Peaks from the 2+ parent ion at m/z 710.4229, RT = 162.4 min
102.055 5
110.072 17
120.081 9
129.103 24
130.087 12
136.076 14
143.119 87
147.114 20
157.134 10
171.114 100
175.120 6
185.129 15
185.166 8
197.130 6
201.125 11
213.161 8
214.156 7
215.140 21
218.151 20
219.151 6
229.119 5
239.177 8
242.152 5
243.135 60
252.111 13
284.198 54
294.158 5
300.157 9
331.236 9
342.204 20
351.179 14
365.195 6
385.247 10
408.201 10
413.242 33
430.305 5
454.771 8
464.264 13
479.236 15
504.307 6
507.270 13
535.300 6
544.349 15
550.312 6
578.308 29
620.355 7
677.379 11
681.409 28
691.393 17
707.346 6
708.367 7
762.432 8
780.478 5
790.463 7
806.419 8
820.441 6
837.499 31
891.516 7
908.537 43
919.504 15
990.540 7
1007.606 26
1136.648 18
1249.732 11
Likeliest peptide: AVLEVAGVHNVLAK [99%]
Modified residues: none; Calculated mass: 1418.8245 Da; Error: +4.7 ppm; Explained intensity: 79%; Cleavages seen: 12 of 13; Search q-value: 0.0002; Precursor neutral mass: 1418.831 Da; Residues whose order the peaks leave open: A1-V2
Fragment assignments:
- 147.114: y1+
- 218.151: y2+
- 331.236: y3+
- 430.305: y4+
- 544.349: y5+
- 681.409: y6+
- 780.478: y7+
- 837.499: y8+
- 908.537: y9+
- 454.771: y9++
- 1007.606: y10+
- 504.307: y10++
- 1136.648: y11+
- 1249.732: y12+
- 171.114: b2+
- 284.198: b3+
- 413.242: b4+
- 990.540: b10+
- 129.103: y1-H2O+
- 130.087: y1-NH3+
- 201.125: y2-NH3+
- 891.516: y9-NH3+
- 143.119: a2+
- 385.247: a4+
- 157.134: int(LA-CO)
- 185.129: int(LA)
- 185.166: int(VL-CO)
- 213.161: int(VL)
- 215.140: int(LE-CO)
- 229.119: int(EV)
- 243.135: int(LE)
- 252.111: int(HN)
- 294.158: int(GVH)
- 300.157: int(EVA)
- 342.204: int(VLE)
- 351.179: int(VHN)
- 365.195: int(AGVH)
- 408.201: int(GVHN)
- 464.264: int(HNVL)
- 102.055: imm. E
- 110.072: imm. H

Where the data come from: Sample conditions: organism: human gut metagenome; material: feces; clinical group: healthy. Protein digestion was performed with trypsin. Run on orbitrap, fragmented with HCD.